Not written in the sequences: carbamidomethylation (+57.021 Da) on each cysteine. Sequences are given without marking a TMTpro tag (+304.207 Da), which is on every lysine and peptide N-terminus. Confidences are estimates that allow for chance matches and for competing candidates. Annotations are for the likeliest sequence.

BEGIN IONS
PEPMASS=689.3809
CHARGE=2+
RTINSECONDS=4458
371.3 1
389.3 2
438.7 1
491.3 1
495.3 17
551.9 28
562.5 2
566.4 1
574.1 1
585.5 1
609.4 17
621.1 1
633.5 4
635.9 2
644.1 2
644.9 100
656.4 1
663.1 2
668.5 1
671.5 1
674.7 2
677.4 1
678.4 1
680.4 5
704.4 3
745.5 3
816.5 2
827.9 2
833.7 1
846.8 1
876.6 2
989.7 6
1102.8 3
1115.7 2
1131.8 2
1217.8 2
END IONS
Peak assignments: 389.3 y4 | 745.5 y8 | 633.5 b4 | 704.4 b5 +A | 876.6 b7 +GD | 989.7 b8 +I | 1102.8 b9 +I | 680.4 parent-H2O++
Candidate: SVAAAGDIIDAA
Posterior probability: 90%
Mods: only the fixed ones
Formula: C53[13C]7H101N13[15N]2O21
Calculated monoisotopic mass: 1376.7472 Da
Precursor mass error: +0.0 ppm
Intensity explained: 12%
Cleavages seen: 5 of 11
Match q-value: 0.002
Neutral mass: 1376.747 Da
Order not fixed by the main ion series: S1-A4, G6-D7, D10-A12

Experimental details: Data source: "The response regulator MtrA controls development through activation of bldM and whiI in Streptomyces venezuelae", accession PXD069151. The biological source of the sample is Streptomyces venezuelae. Sample conditions: strain: NRRL B-65442; material: mycelium from agar colonies; time: 5 days; mixed channels: wild type and mtrA deletion, each on MYM agar and R2YE agar; genome: NZ_CP018074.1. Digestion enzyme: trypsin. MS/MS on Orbitrap Eclipse, fragmentation by CID. Low-resolution MS/MS; allow 0.5 m/z on fragment masses.